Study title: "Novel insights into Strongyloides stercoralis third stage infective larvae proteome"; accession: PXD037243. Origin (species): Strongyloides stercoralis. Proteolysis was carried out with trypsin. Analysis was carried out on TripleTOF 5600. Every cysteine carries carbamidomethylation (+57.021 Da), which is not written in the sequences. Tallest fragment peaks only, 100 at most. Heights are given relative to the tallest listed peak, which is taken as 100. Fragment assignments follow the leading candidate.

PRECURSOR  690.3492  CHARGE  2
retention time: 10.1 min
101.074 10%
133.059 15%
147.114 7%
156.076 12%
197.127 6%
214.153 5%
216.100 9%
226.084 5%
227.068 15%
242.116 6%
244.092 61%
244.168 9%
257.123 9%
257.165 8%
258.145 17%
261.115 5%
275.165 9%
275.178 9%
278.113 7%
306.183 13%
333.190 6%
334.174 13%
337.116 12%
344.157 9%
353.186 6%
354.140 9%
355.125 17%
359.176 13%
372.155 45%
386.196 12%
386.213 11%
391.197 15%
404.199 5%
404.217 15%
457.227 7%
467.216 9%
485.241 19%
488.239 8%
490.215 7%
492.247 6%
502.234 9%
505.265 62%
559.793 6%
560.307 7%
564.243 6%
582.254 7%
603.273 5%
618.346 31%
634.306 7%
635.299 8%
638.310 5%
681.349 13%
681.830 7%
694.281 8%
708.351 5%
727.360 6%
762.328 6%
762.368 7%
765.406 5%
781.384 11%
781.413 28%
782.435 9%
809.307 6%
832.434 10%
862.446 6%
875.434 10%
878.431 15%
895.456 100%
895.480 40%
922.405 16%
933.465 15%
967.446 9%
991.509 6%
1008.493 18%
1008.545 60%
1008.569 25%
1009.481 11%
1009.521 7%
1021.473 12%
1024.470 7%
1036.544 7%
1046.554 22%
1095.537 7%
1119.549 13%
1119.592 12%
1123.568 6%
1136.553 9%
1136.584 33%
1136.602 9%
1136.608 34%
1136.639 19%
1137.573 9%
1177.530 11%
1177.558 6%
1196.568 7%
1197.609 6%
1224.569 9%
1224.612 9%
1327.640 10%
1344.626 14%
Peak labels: 147.114 y1, 275.178 y2, 404.217 y3, 505.265 y4, 618.346 y5, 781.413 y6, 895.456 y7, 1008.545 y8, 1136.602 y9, 244.092 b2, 372.155 b3, 485.241 b4, 875.434 b7, 258.145 y2-NH3, 488.239 y4-NH3, 878.431 y7-NH3, 991.509 y8-NH3, 1119.592 y9-NH3, 559.793 y9-H2O++, 226.084 b2-H2O, 227.068 b2-NH3, 354.140 b3-H2O, 355.125 b3-NH3, 582.254 b5-NH3, 216.100 a2, 344.157 a3, 681.349 precursor-H2O++, 681.830 precursor-NH3++, 278.113 internal-NY, 492.247 internal-NYIT
Possible sequences:
* DQQINYITEQK	0.99
Modified residues: none | Calculated mass: 1378.6729 Da | Error: +8.0 ppm | Cleavages seen: 9 of 10 | Protein's organism: Strongyloides stercoralis | Precursor neutral mass: 1378.684 Da | Order taken from the database: D1-Q2